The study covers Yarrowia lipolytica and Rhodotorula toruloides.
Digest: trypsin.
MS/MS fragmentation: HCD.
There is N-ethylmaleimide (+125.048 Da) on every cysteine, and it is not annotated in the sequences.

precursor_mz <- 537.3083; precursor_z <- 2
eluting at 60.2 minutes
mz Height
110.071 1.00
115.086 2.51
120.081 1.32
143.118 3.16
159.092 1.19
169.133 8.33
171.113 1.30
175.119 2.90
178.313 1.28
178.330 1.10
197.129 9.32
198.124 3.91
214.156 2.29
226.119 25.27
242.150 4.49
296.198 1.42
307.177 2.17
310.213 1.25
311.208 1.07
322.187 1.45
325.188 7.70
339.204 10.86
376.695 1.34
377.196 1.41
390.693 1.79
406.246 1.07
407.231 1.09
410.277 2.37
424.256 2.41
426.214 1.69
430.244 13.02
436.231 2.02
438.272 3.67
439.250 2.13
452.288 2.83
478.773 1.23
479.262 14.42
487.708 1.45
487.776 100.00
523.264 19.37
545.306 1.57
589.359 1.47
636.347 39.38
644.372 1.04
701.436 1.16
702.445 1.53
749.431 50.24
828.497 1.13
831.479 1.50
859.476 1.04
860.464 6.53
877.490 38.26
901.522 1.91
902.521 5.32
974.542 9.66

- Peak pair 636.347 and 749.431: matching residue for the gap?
  The step is 113.084; leucine or isoleucine (L/I) has residue mass 113.084 and matches it.

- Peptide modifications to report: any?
  No, there is none to report.

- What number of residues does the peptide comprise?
  9 residues.

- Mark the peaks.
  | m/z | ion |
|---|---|
| 175.12 | y(1) +R |
| 322.19 | y(2) +F |
| 436.23 | y(3) +N |
| 523.26 | y(4) +S |
| 636.35 | y(5) +L |
| 749.43 | y(6) +I |
| 877.49 | y(7) +Q |
| 439.25 | y(7) 2+ |
| 974.54 | y(8) +P |
| 487.78 | y(8) 2+ |
| 197.13 | b(2) +VP |
| 325.19 | b(3) +Q |
| 438.27 | b(4) +I |
| 859.48 | y(7)-H2O |
| 860.46 | y(7)-NH3 |
| 430.24 | y(7)-H2O 2+ |
| 478.77 | y(8)-H2O 2+ |
| 479.26 | y(8)-NH3 2+ |
| 307.18 | b(3)-H2O |
| 169.13 | a(2) |
| 410.28 | a(4) |
| 198.12 | internal PQ-CO |
| 214.16 | internal QI-CO |
| 226.12 | internal PQ |
| 242.15 | internal QI |
| 339.20 | internal PQI |
| 452.29 | internal PQIL |
| 120.08 | imm. F |

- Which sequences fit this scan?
  VPQILSNFR
Confidence: 0.99

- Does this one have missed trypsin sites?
  No missed cleavages.

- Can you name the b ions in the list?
  b2, b3 and b4.